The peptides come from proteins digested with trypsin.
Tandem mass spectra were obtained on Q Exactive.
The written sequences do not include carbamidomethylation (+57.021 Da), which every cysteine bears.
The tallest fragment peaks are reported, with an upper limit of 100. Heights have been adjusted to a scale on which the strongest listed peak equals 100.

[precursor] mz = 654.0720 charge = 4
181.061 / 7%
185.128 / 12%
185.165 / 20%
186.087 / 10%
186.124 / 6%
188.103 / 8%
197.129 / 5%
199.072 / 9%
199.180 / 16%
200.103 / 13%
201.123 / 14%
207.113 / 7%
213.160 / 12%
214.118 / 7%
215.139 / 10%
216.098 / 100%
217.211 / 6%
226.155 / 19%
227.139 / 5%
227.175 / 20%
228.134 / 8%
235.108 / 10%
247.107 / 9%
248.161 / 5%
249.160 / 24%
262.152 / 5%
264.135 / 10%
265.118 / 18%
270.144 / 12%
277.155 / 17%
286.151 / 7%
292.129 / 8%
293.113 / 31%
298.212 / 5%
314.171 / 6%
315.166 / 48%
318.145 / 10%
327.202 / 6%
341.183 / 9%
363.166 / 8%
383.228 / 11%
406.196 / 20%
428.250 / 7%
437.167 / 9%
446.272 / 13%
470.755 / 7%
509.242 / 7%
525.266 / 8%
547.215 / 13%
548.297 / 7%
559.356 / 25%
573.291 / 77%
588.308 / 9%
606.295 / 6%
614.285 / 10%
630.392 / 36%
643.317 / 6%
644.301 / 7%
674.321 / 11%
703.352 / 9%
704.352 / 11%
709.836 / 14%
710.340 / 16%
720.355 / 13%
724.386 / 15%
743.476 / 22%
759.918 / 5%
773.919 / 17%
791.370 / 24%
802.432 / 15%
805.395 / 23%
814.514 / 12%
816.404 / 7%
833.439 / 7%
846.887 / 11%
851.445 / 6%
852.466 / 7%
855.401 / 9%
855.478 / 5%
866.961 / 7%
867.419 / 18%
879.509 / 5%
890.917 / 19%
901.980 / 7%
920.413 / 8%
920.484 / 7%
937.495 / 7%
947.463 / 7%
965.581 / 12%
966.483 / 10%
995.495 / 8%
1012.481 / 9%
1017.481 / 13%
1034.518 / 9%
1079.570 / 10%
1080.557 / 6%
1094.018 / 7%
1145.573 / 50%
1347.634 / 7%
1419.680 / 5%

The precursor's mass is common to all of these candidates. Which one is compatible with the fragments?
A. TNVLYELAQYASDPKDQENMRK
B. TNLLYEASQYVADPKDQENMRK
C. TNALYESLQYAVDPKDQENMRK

Which one? A, TNVLYELAQYASDPKDQENMRK.

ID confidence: 99%
Assigned peaks: b2 (216.098) | y9++ (573.291) | y9 (1145.573) | b3 (315.166) | y13++ (791.370) | y6 (805.395) | LYE internal (406.196) | y15++ (890.917) | y12++ iso1 (710.340) | y12++ (709.836) | b6 (720.355) | y14-NH3++ (846.887) | y11++ (674.321) | DPK internal (341.183) | b2-NH3 (199.072) | YASD internal (437.167) | y14++ (855.401) | a2 (188.103) | AQY internal (363.166) | b7 (833.439) | y4 (548.297) | y11 (1347.634) | b4 (428.250) | y16++ (947.463) | NVL internal (327.202) | ELA internal (314.171)